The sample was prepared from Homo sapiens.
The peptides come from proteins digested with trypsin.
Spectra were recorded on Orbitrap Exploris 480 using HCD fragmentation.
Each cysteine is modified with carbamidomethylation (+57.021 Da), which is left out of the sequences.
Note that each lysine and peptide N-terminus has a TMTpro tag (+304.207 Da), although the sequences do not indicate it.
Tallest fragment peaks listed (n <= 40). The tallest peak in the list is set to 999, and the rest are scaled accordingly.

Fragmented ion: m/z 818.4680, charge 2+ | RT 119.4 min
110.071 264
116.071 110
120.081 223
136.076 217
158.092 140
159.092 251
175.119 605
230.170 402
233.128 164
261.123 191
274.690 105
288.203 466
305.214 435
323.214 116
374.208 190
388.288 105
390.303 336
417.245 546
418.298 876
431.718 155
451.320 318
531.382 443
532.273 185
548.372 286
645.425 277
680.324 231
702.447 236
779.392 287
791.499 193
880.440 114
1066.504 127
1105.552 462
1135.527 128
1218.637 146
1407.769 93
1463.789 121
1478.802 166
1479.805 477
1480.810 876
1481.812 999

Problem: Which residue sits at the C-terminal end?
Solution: Arginine (R)

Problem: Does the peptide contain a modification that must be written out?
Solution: Modifications to report: none.

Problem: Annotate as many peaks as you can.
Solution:
175.119: y1
288.203: y2
417.245: y3
532.273: y4
1105.552: y9
1218.637: y10
418.298: b1
531.382: b2
791.499: b4
158.092: y1-NH3
390.303: a1
374.208: int. LPY
136.076: imm Y
305.214: intact tag

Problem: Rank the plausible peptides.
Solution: LLPYLAEDELR (99%)

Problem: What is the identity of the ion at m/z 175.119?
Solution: Peak at m/z 175.119, assigned y1: the last residue (R), charge 1+.

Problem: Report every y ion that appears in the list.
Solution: y1, y2, y3, y4, y9 and y10.